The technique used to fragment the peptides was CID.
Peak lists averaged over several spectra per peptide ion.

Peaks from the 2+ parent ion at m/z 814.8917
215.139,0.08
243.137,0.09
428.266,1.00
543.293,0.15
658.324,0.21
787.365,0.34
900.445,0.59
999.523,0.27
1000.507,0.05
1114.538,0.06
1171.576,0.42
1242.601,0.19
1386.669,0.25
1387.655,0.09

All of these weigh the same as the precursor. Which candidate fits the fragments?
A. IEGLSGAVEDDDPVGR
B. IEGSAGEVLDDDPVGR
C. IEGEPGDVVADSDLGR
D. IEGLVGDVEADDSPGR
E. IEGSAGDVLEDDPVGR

Option E. Count of matched b and y ions: 5 for A, 8 for B, 2 for C, 2 for D and 11 for E.

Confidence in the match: 0.99
Annotated peaks:
215.139: a2
243.137: b2
428.266: y4
543.293: y5
658.324: y6
787.365: y7
900.445: y8
999.523: y9
1114.538: y10
1171.576: y11
1242.601: y12
1386.669: y14
1387.655: y14 13C